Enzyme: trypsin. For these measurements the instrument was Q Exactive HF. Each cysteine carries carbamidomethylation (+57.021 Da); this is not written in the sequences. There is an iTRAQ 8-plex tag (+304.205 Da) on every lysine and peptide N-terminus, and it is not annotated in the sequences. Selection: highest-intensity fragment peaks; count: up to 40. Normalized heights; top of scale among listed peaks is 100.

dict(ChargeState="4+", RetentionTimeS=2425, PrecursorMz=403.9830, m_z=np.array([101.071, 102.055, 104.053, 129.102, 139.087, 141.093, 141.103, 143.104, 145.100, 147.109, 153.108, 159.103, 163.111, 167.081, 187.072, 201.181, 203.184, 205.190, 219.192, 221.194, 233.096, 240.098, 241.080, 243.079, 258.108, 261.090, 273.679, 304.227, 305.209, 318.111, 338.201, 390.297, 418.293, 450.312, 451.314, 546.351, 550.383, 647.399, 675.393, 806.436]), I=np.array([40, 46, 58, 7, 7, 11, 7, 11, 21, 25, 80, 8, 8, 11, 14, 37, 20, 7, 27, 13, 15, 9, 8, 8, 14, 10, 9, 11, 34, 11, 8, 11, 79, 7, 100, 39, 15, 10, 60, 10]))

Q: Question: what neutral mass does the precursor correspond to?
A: Neutral mass: 1611.903 Da; formula: (m/z − 1.00728) × 4.

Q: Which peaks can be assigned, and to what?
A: 451.31 y(1) +K | 550.38 y(2) +V | 418.29 b(1) +L | 546.35 b(2) +Q | 675.39 b(3) +E | 806.44 b(4) +M | 390.30 a(1) | 647.40 a(3) | 187.07 EG internal | 233.10 EM-CO internal | 240.10 QE-H2O internal | 243.08 EM-H2O internal | 258.11 QE internal | 261.09 EM internal | 318.11 MEG internal | 101.07 imm(Q) | 102.06 imm(E) | 104.05 imm(M) | 305.21 whole tag

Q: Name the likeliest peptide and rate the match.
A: LQEMEGAVK (0.99)

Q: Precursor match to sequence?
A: We calculate m/z 403.9852, so the error is -5.4 ppm.

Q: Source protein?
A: Myosin-11 (MYH11, A0A452E5B5), residues 1801 to 1809.